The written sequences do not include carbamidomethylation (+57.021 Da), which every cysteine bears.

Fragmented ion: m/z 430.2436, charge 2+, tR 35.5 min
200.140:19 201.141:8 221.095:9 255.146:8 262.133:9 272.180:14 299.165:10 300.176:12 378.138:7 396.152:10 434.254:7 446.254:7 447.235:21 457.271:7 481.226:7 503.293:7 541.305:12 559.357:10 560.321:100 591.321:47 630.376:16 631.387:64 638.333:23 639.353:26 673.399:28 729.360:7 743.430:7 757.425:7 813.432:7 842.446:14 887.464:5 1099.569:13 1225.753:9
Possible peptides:
1. WLLSQGR (toss-up)
2. WLISQGR (long shot)
Mass alone cannot separate the I and L versions.
Observed mass: 858.473 Da
Fragment annotation, taking the likeliest candidate:
- 447.235: y_4
- 560.321: y_5
- 673.399: y_6
- 300.176: b_2
- 272.180: a_2

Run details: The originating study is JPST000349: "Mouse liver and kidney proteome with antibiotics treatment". organism=Mus musculus. The study asks how dysbiosis (altered gut flora, for example after antibiotic treatment) changes protein levels in mouse liver and kidney, focusing on drug-metabolizing enzymes and transporters relevant to pharmacokinetics. The sample was digested using trypsin. Data were collected on TripleTOF 5600.